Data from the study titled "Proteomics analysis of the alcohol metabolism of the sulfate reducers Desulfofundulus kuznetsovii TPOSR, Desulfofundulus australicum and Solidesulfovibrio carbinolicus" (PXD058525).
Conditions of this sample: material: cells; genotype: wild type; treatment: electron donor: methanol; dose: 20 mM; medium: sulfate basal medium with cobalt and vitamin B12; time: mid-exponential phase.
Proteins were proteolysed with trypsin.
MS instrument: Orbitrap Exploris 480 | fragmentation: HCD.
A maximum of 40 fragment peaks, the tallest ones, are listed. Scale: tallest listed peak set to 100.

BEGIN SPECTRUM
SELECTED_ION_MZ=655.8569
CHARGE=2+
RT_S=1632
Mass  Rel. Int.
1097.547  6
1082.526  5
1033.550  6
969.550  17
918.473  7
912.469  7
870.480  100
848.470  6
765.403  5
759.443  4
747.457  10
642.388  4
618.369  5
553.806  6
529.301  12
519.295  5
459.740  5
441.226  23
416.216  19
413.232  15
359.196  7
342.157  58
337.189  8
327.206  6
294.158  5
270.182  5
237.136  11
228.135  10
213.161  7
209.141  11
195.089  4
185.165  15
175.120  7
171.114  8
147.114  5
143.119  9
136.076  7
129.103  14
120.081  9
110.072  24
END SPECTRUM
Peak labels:
y8 870.480
b3 342.157
Imm-H 110.072
b4 441.226
y4 416.216
y9 969.550
a4 413.232
y1-H2O 129.103
y5 529.301
int. HV 237.136
int. HV-CO 209.141
int. LG-CO 143.119
Imm-F 120.081
int. LG 171.114
y3 359.196
y10++ 553.806
y1 147.114
int. GHV 294.158
int. GH 195.089
y6 642.388
Best hit: FGHVPMILGPDK - high
Modified residues: none
Monoisotopic mass: 1309.6853 Da
Error: +10.6 ppm
Backbone bonds with an ion: 8 of 11
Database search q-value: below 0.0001